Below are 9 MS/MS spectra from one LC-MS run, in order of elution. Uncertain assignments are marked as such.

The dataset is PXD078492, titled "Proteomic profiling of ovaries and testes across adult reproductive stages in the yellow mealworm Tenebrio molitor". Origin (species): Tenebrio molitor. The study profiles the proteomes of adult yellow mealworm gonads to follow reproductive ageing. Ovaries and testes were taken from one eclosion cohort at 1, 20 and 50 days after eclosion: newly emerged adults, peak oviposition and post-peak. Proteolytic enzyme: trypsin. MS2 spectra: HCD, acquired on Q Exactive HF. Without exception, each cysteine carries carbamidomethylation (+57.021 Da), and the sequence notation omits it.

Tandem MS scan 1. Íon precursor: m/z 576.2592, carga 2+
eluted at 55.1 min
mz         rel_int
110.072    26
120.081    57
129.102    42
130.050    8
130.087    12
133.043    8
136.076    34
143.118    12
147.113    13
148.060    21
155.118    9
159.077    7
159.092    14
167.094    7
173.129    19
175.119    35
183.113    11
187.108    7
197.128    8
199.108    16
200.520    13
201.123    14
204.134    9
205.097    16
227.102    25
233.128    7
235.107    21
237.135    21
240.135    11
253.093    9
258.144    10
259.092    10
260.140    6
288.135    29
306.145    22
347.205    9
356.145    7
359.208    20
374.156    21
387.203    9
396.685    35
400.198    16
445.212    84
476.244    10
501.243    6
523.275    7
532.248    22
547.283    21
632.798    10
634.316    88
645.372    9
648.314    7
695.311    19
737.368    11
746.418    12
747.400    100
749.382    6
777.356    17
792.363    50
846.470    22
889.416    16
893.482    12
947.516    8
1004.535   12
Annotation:
y1: 175.119
y6: 532.248
y7: 695.311
y8: 792.363
y8++: 396.685
y9: 889.416
y9++: 445.212
y4-H2O: 400.198
a2: 235.107
imm F: 120.081
imm Y: 136.076
Proposed peptide: DFPPYGGAGDR
P(correct): 85%
Lower-ranked matches: another sequence or form - 15%
Order taken from the database: D1-F2, G6-D10
Probably co-isolated: FGTVLSAEATR, 2+, precursor 576.31. Ions: b2 205.097, b3 306.145, y3 347.205, y4 476.244, y5 547.283, y6 634.316, y7 747.400, y8 846.470, y9 947.516, y10 1004.535

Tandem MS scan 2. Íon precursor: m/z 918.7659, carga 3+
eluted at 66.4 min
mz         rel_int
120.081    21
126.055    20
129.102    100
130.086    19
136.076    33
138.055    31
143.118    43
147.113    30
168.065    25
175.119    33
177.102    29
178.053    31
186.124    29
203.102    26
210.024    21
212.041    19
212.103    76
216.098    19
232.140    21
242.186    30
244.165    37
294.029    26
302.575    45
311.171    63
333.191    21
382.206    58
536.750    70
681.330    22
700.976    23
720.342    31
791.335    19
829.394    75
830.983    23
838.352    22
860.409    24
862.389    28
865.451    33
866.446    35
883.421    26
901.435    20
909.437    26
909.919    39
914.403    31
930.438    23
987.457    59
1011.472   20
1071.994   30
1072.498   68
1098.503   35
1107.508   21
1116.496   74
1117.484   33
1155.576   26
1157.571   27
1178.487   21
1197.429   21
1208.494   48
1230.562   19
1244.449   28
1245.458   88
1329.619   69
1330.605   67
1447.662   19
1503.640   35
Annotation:
y1: 147.113
y2: 244.165
y7: 829.394
y8: 930.438
y9: 987.457
y10: 1116.496
y19++: 1071.994
y20++: 1107.508
y1-H2O: 129.102
y1-NH3: 130.086
y10-H2O: 1098.503
a2: 203.102
y19++ iso1: 1072.498
Proposed peptide: TEPNVAPETKEEAEIEGTPTEEEPK
P(correct): 90%
Lower-ranked matches: -
Order taken from the database: T1-V5, P7-I15, P19-E23

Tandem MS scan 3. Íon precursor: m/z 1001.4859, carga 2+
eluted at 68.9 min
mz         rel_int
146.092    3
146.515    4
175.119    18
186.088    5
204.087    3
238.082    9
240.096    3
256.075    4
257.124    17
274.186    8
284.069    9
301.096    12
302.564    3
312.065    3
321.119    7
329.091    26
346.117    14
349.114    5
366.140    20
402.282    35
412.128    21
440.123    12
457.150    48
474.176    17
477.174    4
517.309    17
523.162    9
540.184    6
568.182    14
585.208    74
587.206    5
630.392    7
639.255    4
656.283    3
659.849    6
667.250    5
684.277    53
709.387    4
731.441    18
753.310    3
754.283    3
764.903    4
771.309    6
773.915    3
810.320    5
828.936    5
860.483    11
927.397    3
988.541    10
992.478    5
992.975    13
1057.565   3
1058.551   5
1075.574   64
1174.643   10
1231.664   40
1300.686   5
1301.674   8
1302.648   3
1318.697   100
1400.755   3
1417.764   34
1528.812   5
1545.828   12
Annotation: none made
Proposed peptide: no peptide assigned

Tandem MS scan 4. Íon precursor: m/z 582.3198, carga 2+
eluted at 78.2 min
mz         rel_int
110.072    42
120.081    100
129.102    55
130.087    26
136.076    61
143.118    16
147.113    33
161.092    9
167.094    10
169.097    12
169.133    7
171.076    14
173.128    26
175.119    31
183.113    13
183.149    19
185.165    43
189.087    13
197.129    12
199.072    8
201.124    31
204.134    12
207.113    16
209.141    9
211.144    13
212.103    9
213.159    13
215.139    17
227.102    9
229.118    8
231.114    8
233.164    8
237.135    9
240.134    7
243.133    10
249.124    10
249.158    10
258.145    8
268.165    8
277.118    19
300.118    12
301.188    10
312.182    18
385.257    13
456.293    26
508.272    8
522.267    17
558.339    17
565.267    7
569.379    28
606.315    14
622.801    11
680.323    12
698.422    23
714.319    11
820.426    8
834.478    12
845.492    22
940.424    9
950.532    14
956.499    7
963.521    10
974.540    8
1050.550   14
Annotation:
y1: 147.113
y7: 834.478
y8: 963.521
y9: 1050.550
b2: 201.124
y1-H2O: 129.102
y1-NH3: 130.087
b2-H2O: 183.113
a2: 173.128
imm F: 120.081
Proposed peptide: LSEFEQGLLK
P(correct): 80%
Lower-ranked matches: another sequence or form - 20%

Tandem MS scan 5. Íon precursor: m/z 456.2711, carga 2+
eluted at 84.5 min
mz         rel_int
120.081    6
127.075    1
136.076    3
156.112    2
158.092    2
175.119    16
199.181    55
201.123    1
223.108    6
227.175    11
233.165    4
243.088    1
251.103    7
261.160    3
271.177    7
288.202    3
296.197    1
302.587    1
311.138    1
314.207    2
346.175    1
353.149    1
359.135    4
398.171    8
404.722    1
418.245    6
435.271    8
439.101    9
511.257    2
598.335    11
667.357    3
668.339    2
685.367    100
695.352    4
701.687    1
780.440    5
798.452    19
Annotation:
y1: 175.119
y2: 288.202
y3: 435.271
y4: 598.335
y5: 685.367
y6: 798.452
b2: 227.175
b3: 314.207
y1-NH3: 158.092
y2-NH3: 271.177
y3-NH3: 418.245
y5-H2O: 667.357
y5-NH3: 668.339
y6-H2O: 780.440
b3-H2O: 296.197
a2: 199.181
LS internal: 201.123
SY-CO internal: 223.108
FI-CO internal: 233.165
SY internal: 251.103
FI internal: 261.160
YF internal: 311.138
SYF internal: 398.171
LSYF internal: 511.257
imm F: 120.081
imm Y: 136.076
Proposed peptide: LLSYFIR
P(correct): 95%
Lower-ranked matches: -
Order taken from the database: none

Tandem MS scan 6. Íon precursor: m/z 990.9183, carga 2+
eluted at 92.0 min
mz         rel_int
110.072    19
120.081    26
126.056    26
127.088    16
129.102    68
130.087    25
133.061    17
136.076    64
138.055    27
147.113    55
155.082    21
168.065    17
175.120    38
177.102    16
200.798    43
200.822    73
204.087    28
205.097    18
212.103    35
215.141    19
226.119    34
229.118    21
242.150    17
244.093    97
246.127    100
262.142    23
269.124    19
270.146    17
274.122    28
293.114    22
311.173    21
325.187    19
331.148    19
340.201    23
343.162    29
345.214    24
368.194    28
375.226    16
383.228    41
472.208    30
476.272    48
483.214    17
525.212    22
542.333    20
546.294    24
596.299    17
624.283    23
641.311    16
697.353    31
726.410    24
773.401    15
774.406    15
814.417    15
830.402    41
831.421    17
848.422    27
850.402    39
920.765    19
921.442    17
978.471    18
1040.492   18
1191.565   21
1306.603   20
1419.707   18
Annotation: none made
Proposed peptide: no reliable match

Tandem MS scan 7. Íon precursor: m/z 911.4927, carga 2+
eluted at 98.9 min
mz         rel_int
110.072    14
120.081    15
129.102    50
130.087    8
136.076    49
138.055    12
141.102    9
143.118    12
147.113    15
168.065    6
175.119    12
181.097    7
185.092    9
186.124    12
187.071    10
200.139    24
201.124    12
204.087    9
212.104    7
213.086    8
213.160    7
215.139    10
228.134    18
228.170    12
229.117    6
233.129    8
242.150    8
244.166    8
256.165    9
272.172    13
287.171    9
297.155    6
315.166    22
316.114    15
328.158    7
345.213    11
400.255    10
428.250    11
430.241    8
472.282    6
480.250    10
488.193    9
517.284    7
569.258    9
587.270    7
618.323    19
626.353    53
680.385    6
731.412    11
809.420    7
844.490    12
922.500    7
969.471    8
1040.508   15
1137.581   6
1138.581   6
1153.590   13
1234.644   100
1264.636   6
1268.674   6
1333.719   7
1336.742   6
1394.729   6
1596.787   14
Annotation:
y1: 147.113
y4: 472.282
y6: 626.353
y9: 969.471
y10: 1040.508
y11: 1153.590
y13: 1394.729
b2: 201.124
b4: 315.166
b5: 428.250
y1-H2O: 129.102
y1-NH3: 130.087
y12-NH3: 1264.636
b4-H2O: 297.155
a4: 287.171
a5: 400.255
GGI internal: 228.134
PGPLD internal: 480.250
Proposed peptide: ISGGILQLANNDPGPLDK
P(correct): 99%
Lower-ranked matches: -
Order taken from the database: I1-S2, L6-Q7, N10-D12, P13-G14, P15-D17
Probably co-isolated: ATGEEVPSQLETSFGLR, 2+, precursor 910.96. Ions: y1 175.119, b6 587.270, y7 809.420, y8 922.500, y11 1234.644, y12 1333.719

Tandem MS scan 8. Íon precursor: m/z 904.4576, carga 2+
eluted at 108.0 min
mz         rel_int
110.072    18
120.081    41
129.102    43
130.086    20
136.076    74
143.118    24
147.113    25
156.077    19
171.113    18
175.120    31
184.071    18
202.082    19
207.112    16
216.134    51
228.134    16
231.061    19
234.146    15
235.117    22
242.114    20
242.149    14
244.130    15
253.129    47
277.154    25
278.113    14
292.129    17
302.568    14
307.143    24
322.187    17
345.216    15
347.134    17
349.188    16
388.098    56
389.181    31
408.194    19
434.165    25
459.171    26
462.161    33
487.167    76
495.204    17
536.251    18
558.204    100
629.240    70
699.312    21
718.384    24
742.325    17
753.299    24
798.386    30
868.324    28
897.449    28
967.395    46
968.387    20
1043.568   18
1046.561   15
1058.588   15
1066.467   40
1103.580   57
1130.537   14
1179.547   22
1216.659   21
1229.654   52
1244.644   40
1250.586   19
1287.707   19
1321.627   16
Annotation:
y1: 175.120
y9: 1058.588
y11: 1244.644
a2: 207.112
imm F: 120.081
Proposed peptide: SFTDLGENDLELTVVR
P(correct): 40%
Lower-ranked matches: another sequence or form - 60%

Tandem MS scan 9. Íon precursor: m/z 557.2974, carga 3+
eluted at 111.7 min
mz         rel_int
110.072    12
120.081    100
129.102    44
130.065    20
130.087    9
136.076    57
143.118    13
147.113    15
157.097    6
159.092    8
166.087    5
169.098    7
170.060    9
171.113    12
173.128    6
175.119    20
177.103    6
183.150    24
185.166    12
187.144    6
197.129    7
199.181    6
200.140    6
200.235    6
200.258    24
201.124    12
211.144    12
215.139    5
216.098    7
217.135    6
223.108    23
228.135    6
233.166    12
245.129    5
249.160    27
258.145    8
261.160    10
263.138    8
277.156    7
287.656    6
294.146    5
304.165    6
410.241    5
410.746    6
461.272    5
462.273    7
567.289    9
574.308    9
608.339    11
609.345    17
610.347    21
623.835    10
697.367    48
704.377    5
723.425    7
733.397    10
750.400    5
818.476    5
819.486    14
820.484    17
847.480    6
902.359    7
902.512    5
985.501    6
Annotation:
y1: 175.119
y2: 304.165
y4: 574.308
y4++: 287.656
y9++: 567.289
y10++: 623.835
y11++: 697.367
b2: 277.156
y8-NH3: 985.501
a2: 249.160
imm F: 120.081
imm Y: 136.076
Proposed peptide: YIFLMSLLDRNER
P(correct): 80%
Lower-ranked matches: another sequence or form - 20%